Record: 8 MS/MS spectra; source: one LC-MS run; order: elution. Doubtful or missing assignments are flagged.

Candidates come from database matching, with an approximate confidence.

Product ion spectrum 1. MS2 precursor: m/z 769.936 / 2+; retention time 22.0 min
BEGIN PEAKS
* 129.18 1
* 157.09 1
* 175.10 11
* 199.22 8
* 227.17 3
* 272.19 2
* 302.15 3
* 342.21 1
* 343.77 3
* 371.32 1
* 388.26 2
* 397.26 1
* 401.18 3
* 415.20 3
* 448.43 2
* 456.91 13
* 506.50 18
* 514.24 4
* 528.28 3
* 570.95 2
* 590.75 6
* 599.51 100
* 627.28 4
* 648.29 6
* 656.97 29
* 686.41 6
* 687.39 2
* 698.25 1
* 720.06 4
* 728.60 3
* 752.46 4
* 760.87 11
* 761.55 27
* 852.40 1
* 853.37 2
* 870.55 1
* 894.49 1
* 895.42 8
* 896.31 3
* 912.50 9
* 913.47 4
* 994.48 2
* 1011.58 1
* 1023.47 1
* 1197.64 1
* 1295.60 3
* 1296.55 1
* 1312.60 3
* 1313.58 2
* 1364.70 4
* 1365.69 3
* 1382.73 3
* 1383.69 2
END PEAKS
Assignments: 175.10 -> y1 +R, 388.26 -> y3 +GR, 686.41 -> y6 +GLK, 912.50 -> y8 +PE, 456.91 -> y8++, 506.50 -> y9++ +V, 599.51 -> y11++ +GE, 1312.60 -> y12 +N(deam), 656.97 -> y12++, 227.17 -> b2 +II, 342.21 -> b3 +N(deam), 528.28 -> b5 +GE, 627.28 -> b6 +V, 853.37 -> b8 +PE, 1023.47 -> b10 +GL, 1364.70 -> b13 +KGR, 157.09 -> y1-H2O, 894.49 -> y8-H2O, 895.42 -> y8-NH3, 1295.60 -> y12-NH3, 199.22 -> a2, 760.87 -> precursor-H2O++, 687.39 -> y6 13C, 896.31 -> y8-NH3 13C, 913.47 -> y8 13C, 1296.55 -> y12-NH3 13C, 1313.58 -> y12 13C, 1365.69 -> b13 13C
Peptide: IIN(deam)GEVPEGLKGRR
Certainty: high
PTMs: deamidation on N3 | Formula: C66H115N21O21 | Calculated mass: 1537.8576 Da | Explained intensity: 75%

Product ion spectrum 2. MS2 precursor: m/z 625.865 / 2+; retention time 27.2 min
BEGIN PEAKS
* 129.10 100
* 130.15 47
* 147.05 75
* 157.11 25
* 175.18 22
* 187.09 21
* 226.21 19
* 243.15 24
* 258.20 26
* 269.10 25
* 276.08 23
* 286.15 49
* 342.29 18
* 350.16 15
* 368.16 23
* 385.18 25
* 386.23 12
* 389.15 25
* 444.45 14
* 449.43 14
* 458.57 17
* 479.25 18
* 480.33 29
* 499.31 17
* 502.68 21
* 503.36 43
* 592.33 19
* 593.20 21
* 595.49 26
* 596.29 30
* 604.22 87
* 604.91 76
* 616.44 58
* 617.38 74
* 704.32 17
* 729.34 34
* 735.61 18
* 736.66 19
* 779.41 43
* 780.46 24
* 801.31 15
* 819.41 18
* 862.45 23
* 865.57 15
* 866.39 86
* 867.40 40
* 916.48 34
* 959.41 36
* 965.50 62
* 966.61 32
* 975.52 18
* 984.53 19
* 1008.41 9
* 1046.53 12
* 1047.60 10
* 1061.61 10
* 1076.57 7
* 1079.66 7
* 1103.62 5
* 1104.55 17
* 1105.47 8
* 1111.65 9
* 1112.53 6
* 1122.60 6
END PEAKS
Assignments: 147.05 -> y1 +K, 276.08 -> y2 +E, 389.15 -> y3 +L, 503.36 -> y4 +N, 616.44 -> y5 +I, 729.34 -> y6 +I, 866.39 -> y7 +H, 965.50 -> y8 +V, 286.15 -> b2 +NK(carb), 385.18 -> b3 +V, 862.45 -> b7, 975.52 -> b8 +L, 1104.55 -> b9 +E, 129.10 -> y1-H2O, 269.10 -> b2-NH3, 368.16 -> b3-NH3, 258.20 -> a2, 1076.57 -> a9, 867.40 -> y7 13C, 966.61 -> y8 13C, 1105.47 -> b9 13C
Peptide: NK(carb)VHIINLEK
Certainty: medium
Could also be: (carb)-NKVHIINLEK, very low

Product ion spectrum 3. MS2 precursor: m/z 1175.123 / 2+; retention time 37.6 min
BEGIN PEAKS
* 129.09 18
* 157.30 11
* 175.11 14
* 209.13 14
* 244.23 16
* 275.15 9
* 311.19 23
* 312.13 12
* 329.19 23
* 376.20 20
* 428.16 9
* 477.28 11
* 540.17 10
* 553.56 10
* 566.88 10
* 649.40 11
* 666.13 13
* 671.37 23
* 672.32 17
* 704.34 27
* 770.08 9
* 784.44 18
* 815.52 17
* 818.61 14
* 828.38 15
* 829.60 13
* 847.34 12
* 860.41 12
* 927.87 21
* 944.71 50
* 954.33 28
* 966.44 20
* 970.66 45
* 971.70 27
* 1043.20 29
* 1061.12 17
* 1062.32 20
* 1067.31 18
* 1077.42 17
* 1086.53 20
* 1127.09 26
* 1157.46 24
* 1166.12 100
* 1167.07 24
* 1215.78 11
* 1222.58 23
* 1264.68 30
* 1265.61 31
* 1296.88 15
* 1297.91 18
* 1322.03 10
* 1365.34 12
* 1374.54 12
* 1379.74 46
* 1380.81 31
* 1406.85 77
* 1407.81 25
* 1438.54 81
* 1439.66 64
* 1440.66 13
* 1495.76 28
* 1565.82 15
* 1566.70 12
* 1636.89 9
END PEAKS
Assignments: 275.15 -> y3 +GAK, 376.20 -> y4 +T, 477.28 -> y5 +T, 704.34 -> y7 +QV, 1264.68 -> y12, 1379.74 -> y13 +D, 1565.82 -> y15 +AN(deam), 329.19 -> b3 +VTQ, 428.16 -> b4 +V, 671.37 -> b6 +KD, 784.44 -> b7 +L, 970.66 -> b9 +AN(deam), 129.09 -> y1-H2O, 311.19 -> b3-H2O, 1166.12 -> precursor-H2O++, 971.70 -> b9 13C, 1380.81 -> y13 13C, 1566.70 -> y15 13C
Peptide: VTQVKDLAN(deam)DGYRAIQVTTGAK
Certainty: fairly high
PTMs: deamidation on N9 | Formula: C101H169N29O35 | Calculated mass: 2348.2336 Da | Explained intensity: 33%

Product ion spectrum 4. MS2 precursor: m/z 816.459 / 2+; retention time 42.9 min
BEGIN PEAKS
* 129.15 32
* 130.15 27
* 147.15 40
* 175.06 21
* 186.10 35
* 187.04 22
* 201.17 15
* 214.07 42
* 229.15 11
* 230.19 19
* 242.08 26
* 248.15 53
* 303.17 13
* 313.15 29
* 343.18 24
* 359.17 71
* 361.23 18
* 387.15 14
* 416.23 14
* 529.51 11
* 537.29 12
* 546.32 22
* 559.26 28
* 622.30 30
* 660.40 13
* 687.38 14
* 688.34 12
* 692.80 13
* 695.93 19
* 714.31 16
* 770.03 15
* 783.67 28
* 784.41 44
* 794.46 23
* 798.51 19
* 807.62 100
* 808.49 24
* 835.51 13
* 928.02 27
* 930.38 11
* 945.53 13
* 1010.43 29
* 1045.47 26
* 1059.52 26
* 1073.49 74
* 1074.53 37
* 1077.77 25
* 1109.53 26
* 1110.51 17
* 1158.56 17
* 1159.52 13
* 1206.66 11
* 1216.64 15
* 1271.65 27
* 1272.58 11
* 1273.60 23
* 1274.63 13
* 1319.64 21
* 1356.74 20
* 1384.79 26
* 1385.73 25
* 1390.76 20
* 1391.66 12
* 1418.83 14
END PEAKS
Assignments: no ion series assigned
Peptide: unknown

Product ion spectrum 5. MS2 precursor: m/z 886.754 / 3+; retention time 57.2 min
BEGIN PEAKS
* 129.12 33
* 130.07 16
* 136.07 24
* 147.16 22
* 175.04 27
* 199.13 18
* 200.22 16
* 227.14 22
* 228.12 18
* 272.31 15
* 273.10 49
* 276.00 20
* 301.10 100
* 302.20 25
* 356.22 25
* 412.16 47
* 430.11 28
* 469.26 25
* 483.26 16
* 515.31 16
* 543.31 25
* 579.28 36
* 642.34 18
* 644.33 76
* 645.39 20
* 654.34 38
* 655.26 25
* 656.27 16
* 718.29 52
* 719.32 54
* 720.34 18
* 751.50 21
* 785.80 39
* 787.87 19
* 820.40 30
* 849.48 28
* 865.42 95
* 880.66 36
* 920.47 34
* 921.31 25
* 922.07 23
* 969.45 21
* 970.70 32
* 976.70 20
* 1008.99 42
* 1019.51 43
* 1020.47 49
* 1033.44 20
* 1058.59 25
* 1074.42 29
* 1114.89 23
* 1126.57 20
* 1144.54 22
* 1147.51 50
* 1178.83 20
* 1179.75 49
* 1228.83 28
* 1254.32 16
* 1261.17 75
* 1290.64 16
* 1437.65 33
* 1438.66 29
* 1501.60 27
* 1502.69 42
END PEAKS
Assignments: 175.04 -> y1 +R, 718.29 -> y6, 1074.42 -> y9 +EQV, 1290.64 -> y11 +Q(deam)S, 1502.69 -> y13 +PD, 820.40 -> y14++ +H, 1008.99 -> y17++ +FMV, 1058.59 -> y18++ +V, 1114.89 -> y19++ +I, 1179.75 -> y20++ +E, 1261.17 -> y21++ +Y, 301.10 -> b2 +HY, 430.11 -> b3 +E, 543.31 -> b4 +I, 272.31 -> b4++, 642.34 -> b5 +V, 920.47 -> b7 +FM, 579.28 -> b9++ +VH, 970.70 -> b16++, 785.80 -> b20+++, 1144.54 -> y10-NH3, 412.16 -> b3-H2O, 273.10 -> a2, 1019.51 -> b8 or b17++, 880.66 -> precursor-H2O+++, 136.07 -> imm. Y
Peptide: HYEIVFMVHPDQ(deam)SEQVPGM(ox)IER
Certainty: medium
Could also be: HYEIVFMVHPDQSEQ(deam)VPGM(ox)IER, very low; HYEIVFMVHPDQ(deam)SEQVP(ox)GMIER, very low

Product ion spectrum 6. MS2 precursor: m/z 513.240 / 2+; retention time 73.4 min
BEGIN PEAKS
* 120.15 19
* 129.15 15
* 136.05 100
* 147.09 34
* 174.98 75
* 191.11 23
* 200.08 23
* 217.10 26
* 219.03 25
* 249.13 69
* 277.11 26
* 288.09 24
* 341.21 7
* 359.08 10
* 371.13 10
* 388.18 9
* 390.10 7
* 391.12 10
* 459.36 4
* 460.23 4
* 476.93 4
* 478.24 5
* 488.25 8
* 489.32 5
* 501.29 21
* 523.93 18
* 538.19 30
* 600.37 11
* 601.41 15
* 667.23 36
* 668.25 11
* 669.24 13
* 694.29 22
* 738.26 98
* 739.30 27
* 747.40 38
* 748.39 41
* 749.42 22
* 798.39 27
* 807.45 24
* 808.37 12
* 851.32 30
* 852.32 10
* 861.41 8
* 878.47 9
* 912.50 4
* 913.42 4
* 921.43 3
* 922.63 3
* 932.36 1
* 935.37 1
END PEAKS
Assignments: 391.12 -> y3 +ESR, 538.19 -> y4 +F, 667.23 -> y5 +E, 738.26 -> y6 +A, 851.32 -> y7 +I, 288.09 -> b2 +(carb)-MI, 359.08 -> b3 +A, 488.25 -> b4 +E, 341.21 -> b3-H2O, 147.09 -> a1, 174.98 -> b1 or y1, 120.15 -> imm. F, 668.25 -> y5 13C, 739.30 -> y6 13C, 852.32 -> y7 13C
Peptide: (carb)-MIAEFESR
Certainty: medium

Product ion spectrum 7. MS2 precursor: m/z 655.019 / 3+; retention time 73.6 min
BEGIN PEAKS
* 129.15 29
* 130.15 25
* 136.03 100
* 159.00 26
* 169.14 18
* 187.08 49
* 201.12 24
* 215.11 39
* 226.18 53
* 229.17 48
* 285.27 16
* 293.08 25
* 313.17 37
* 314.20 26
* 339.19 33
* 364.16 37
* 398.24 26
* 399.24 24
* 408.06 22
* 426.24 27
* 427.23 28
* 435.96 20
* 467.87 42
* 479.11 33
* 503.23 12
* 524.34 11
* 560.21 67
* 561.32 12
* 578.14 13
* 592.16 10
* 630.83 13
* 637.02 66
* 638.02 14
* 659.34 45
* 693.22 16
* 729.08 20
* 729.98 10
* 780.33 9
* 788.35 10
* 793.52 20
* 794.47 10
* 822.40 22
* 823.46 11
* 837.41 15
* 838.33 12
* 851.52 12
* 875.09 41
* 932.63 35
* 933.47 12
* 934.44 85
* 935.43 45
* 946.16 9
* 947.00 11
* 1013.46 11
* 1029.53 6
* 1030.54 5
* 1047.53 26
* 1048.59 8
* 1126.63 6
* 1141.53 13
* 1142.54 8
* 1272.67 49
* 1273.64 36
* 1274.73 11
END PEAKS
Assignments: no ion series assigned
Peptide: unidentified

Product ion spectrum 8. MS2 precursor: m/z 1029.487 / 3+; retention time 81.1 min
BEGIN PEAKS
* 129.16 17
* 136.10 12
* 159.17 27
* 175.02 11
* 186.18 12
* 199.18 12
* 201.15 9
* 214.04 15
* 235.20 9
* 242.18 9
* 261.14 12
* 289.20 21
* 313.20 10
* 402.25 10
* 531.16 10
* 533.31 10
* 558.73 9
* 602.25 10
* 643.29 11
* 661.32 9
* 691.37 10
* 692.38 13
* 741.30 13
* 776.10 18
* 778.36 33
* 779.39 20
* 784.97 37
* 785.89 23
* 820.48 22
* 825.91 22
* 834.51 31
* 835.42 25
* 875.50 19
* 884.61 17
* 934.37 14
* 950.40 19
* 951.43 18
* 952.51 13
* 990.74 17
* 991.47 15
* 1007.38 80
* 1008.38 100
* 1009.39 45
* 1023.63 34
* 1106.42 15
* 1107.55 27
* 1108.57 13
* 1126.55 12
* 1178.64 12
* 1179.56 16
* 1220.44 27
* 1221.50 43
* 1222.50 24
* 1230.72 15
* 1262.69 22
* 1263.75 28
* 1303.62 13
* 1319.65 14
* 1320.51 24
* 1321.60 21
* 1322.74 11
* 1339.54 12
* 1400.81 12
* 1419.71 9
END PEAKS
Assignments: 175.02 -> y1 +R, 289.20 -> y3 +GG, 402.25 -> y4 +L, 533.31 -> y5 +M, 661.32 -> y6 +Q, 950.40 -> y9 +GTM, 1007.38 -> y10 +G, 1106.42 -> y11 +V, 1220.44 -> y12 +N, 1319.65 -> y13 +V, 531.16 -> b4, 784.97 -> b13++, 834.51 -> b14++ +V, 990.74 -> b17++ +VVN, 214.04 -> y2-H2O, 643.29 -> y6-H2O, 1320.51 -> b11-H2O, 136.10 -> imm. Y, 1321.60 -> b11-H2O 13C
Peptide: WTDQSGQDRYTTEVVVNVGGTMQMLGGR as its M+1 isotope
Certainty: low
Could also be: WTDQSGQDRYTTEVVVN(deam)VGGTMQMLGGR, very low; WTDQSGQ(deam)DRYTTEVVVNVGGTMQMLGGR, very low

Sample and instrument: Digestion protease: trypsin. The measurements used Orbitrap Fusion as the mass spectrometer and HCD for fragmentation. The fragment scans are low resolution (about ±0.5 m/z).